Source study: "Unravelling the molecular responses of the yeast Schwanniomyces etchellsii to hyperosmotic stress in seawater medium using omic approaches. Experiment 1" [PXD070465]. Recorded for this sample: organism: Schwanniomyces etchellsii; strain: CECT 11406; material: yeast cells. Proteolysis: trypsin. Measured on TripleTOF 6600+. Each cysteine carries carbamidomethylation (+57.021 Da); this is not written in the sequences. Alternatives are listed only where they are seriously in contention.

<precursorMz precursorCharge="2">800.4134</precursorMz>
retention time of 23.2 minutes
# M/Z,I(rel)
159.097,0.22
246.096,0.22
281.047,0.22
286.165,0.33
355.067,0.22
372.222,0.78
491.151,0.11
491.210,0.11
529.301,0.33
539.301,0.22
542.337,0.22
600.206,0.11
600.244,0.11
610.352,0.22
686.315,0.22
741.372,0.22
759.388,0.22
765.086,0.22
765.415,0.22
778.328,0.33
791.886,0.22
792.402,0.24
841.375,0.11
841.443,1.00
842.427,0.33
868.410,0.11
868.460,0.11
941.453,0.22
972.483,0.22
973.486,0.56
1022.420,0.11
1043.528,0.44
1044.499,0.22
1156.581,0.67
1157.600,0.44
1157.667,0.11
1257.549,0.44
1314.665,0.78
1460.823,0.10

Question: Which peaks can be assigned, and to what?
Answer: 372.222 = y3+, 539.301 = b5-H2O+, 542.337 = y5+, 741.372 = b7-H2O+, 759.388 = b7+, 791.886 = prec-NH3++, 841.443 = y8+, 972.483 = y9+, 1043.528 = y10+, 1156.581 = y11+, 1314.665 = y13+

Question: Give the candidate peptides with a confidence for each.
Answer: {"WVGTIAMPSDAVPQK": "99%"}

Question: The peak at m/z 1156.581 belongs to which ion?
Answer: Ion y11+ is the peak at m/z 1156.581: the last 11 residues (IAMPSDAVPQK), charge 1+.

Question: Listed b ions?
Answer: b7.

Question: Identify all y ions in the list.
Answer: y3, y5, y8, y9, y10, y11 and y13.

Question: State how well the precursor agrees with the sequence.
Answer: The m/z should be 800.4136 in theory, so the error is -0.3 ppm.